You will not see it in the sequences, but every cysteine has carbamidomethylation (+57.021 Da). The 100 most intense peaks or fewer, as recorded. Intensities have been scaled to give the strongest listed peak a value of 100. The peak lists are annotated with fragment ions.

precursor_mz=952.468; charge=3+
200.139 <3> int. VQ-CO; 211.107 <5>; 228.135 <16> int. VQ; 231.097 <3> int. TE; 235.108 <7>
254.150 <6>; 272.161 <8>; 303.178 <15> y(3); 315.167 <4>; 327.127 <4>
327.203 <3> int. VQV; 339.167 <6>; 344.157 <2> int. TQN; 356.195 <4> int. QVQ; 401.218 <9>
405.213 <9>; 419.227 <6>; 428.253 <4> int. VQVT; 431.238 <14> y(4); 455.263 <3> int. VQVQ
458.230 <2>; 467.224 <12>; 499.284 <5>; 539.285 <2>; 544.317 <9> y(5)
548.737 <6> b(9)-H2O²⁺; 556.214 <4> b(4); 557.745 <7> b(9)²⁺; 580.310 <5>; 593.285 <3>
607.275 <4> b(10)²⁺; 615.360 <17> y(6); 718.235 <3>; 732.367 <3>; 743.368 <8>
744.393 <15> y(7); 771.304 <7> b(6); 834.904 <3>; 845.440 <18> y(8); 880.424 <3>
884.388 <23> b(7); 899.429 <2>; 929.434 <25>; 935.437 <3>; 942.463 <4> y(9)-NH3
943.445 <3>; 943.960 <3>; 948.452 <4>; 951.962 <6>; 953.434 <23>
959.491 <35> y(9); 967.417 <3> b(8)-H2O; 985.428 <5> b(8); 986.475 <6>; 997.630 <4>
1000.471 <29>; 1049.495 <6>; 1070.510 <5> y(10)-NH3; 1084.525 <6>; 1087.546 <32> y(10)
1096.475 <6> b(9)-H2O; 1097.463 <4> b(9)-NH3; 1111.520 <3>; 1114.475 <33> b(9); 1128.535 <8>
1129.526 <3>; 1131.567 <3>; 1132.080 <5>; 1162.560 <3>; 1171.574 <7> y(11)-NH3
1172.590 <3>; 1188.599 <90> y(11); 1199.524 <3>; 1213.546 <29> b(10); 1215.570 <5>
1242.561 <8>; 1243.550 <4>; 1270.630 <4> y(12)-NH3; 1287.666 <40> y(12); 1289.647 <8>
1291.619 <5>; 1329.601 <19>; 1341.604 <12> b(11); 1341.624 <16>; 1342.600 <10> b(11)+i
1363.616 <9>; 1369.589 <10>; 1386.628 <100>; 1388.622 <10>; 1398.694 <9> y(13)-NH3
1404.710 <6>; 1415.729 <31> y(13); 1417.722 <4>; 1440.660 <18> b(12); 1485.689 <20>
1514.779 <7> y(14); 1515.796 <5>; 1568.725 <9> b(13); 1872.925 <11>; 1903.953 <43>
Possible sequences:
1) AW(+31.99)HESQITEVQVQVTQNTEALQGAR [0.85]
Theoretical neutral mass: 2854.3846 Da | Share of listed intensity explained: 51% | Backbone bonds with an ion: 18 of 24 | Precursor neutral mass: 2854.382 Da | Residues the ladder does not order: A1-E4, S5-Q6, G23-R25

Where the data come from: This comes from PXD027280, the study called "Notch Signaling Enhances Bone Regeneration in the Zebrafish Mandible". The sample comes from Danio rerio. The sample: material: regenerating mandible tissue. The digesting enzyme was trypsin. The data come from Q Exactive HF. Processing: isotope clusters collapsed and converted to charge 1; other peaks left as measured.